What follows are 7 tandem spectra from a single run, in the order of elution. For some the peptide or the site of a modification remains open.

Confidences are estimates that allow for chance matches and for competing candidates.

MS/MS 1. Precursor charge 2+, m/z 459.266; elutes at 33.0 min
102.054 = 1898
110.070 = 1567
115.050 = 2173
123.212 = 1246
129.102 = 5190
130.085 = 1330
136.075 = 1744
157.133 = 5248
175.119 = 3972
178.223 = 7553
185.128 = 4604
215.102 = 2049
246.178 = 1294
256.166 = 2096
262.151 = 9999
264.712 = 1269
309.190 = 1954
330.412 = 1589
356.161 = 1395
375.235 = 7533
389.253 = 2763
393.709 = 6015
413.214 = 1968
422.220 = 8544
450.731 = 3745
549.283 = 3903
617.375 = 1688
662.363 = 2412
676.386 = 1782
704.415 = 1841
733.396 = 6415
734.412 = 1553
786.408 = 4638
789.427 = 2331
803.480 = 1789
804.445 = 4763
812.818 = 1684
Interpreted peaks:
y2 +K(+114.04)K	389.253
y3 +C(+57.02)	549.283
y4 +L	662.363
y5 +A	733.396
y6 +A	804.445
b2 +LA	185.128
b3 +A	256.166
y1-H2O	129.102
y1-NH3	130.085
a2	157.133
Ranking:
1. LAALC(+57.02)K(+114.04)K (prob. 0.99)
Mods: carbamidomethylation on C5 and a diglycine remnant of ubiquitin on K6; Formula: C39H72N12O11S; Calculated mass: 916.5164 Da; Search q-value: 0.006

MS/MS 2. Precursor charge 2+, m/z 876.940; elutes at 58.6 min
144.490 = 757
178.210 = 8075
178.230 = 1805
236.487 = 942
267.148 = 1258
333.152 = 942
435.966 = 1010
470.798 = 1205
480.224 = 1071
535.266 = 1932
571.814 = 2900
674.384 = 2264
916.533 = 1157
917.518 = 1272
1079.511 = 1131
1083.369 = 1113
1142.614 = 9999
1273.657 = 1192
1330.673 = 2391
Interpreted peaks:
y6	674.384
y7 +K(+114.04)	916.533
y9 +PE	1142.614
y9++	571.814
y10 +M	1273.657
y11 +G	1330.673
b4	480.224
b8	1079.511
a2	267.148
Ranking:
1. FFQGMPEK(+114.04)PTTTVR (prob. 0.90)
Mods: a diglycine remnant of ubiquitin on K8; Formula: C78H121N21O23S; Calculated mass: 1751.8665 Da; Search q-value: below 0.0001; Protein: DNA mismatch repair protein Msh2 (MSH2, P43246); Protein's organism: Homo sapiens

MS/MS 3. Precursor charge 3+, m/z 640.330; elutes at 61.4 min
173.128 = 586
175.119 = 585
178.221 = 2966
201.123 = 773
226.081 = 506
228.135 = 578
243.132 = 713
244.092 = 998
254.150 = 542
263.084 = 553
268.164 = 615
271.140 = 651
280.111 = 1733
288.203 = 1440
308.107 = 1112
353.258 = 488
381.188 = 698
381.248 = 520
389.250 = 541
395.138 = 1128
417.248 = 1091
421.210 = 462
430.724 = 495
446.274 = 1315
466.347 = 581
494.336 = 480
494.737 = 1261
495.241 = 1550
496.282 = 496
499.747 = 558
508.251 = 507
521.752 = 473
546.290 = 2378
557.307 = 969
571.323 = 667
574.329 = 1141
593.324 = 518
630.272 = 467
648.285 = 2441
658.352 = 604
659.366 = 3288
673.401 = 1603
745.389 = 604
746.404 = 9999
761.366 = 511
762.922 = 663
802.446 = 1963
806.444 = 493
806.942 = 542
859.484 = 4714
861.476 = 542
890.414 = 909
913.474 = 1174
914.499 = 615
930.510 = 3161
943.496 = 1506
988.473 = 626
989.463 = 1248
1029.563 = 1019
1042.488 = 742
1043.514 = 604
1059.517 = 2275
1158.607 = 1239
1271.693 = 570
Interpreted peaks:
y2 +K(+114.04)K	389.250
y3 +G	446.274
y4 +Q	574.329
y5 +V	673.401
y6 +E	802.446
y7 +Q	930.510
y8 +V	1029.563
y9 +E	1158.607
y10 +I	1271.693
y13++ +PGV	762.922
y14++ +S	806.444
b2 +C(+57.02)F	308.107
b3 +S	395.138
b6 +PGV	648.285
b7 +I	761.366
b8 +E	890.414
b9 +V	989.463
y4-NH3	557.307
y7-NH3	913.474
b6-H2O	630.272
a2	280.111
int(PGV)	254.150
y14++ iso1	806.942
Ranking:
1. C(+57.02)FSPGVIEVQEVQGK(+114.04)K (prob. 0.95)
Mods: carbamidomethylation on C1 and a diglycine remnant of ubiquitin on K15; Formula: C83H135N23O27S; Calculated mass: 1917.9618 Da; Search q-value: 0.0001; Protein: DNA-directed RNA polymerases I and III subunit RPAC1 (POLR1C, O15160); Protein's organism: Homo sapiens

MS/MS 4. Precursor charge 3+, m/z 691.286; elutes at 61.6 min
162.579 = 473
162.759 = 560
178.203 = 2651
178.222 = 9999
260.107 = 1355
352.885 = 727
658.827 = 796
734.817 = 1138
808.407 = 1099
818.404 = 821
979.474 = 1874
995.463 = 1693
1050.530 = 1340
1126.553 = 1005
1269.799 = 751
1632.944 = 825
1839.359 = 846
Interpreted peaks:
y7	995.463
y11++	734.817
Ranking:
1. LDMEDPSC(+57.02)EMC(+57.02)LSK(+114.04)DK (prob. 0.55)
2. LDMEDPSC(+57.02)EMC(+57.02)LSKDK(+114.04) (prob. 0.05)

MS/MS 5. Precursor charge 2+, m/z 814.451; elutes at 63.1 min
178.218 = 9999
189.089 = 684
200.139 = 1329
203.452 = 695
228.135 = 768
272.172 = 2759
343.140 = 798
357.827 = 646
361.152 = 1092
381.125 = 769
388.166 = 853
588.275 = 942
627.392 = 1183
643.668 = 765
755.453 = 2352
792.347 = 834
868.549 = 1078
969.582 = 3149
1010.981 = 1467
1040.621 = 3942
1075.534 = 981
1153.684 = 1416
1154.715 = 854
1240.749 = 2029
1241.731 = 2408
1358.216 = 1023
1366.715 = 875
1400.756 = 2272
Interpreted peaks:
y2 +PR	272.172
y4 +K(+114.04)I	627.392
y5 +Q	755.453
y6 +I	868.549
y7 +T	969.582
y8 +A	1040.621
y9 +L	1153.684
y10 +S	1240.749
y11 +C(+57.02)	1400.756
b2 +NI	228.135
b3 +C(+57.02)	388.166
b5 +SL	588.275
a2	200.139
int(IC(+57.02)S)	361.152
Ranking:
1. NIC(+57.02)SLATIQK(+114.04)IPR (prob. 0.99)
Mods: carbamidomethylation on C3 and a diglycine remnant of ubiquitin on K10; Formula: C69H122N22O21S; Calculated mass: 1626.8876 Da; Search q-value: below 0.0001; Protein: WD repeat domain phosphoinositide-interacting protein 2 (WIPI2, Q9Y4P8); Protein's organism: Homo sapiens

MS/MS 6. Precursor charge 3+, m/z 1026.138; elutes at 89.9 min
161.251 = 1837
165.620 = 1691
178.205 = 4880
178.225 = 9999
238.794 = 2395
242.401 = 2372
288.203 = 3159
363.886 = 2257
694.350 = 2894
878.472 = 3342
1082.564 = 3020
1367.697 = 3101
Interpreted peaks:
y2 +IR	288.203
y5 +YQD	694.350
y7 +AI	878.472
Ranking:
1. (+42.01)-M(+15.99)EMEK(+114.04)EFEQIDKSGSWAAIYQDIR (prob. 0.20)
2. (+42.01)-MEM(+15.99)EK(+114.04)EFEQIDKSGSWAAIYQDIR (prob. 0.20)
3. (+42.01)-M(+15.99)EMEKEFEQIDK(+114.04)SGSWAAIYQDIR (prob. 0.20)

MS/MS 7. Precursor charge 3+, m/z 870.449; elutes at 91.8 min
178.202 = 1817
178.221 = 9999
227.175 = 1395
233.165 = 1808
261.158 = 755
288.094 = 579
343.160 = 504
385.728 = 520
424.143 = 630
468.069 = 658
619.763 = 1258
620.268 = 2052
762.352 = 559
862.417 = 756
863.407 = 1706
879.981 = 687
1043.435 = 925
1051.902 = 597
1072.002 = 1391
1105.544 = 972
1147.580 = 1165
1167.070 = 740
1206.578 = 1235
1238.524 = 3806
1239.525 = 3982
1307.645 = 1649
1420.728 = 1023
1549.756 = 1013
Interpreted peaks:
y6	762.352
y7 +T	863.407
y8 +K(+114.04)	1105.544
y9 +T	1206.578
y10 +T	1307.645
y11 +L	1420.728
y12 +E	1549.756
b2 +LF	261.158
a2	233.165
Ranking:
1. LFQTNTELLELTTK(+114.04)TIEESER (prob. 0.90)
Mods: a diglycine remnant of ubiquitin on K14; Formula: C112H185N29O42; Calculated mass: 2608.3232 Da; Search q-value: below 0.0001; Protein: Phospholipid-transporting ATPase IG (ATP11C, Q8NB49); Protein's organism: Homo sapiens

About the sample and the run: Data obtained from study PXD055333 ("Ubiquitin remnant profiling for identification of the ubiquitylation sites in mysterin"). Sample: Homo sapiens. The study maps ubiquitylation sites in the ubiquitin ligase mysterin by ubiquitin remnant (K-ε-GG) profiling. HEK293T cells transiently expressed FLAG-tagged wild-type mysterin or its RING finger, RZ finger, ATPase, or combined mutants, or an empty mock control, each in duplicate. Digested with trypsin. Acquisition: HCD on Orbitrap Fusion Lumos.